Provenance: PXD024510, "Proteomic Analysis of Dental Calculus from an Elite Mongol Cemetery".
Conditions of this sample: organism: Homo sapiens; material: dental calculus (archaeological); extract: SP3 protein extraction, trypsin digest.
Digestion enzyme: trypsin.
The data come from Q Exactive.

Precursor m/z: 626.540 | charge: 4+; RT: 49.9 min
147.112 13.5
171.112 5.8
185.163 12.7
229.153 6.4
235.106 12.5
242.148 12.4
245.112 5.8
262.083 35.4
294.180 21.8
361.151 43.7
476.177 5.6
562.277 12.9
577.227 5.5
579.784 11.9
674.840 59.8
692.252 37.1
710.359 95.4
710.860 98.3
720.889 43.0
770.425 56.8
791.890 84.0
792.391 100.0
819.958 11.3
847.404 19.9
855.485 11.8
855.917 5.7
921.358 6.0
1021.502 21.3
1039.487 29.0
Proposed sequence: M(+15.99)NVDTDTQYAFTRPVADHMFK (confidence 99%)
Theoretical neutral mass: 2502.1308 Da | Explained intensity: 75% | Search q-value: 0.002 | Measured neutral mass: 2502.131 Da
Peak identities: 147.112 y(1) +K; 294.180 y(2) +F; 562.277 y(4) +HM; 847.404 y(7) +VAD; 674.840 y(11) 2+; 710.359 y(12) 2+ +A; 791.890 y(13) 2+ +Y; 855.917 y(14) 2+ +Q; 262.083 b(2) +M(+15.99)N; 361.151 b(3) +V; 476.177 b(4) +D; 577.227 b(5) +T; 692.252 b(6) +D; 921.358 b(8) +TQ; 171.112 internal VA; 235.106 internal YA; 710.860 y(12) 2+ 13C; 792.391 y(13) 2+ 13C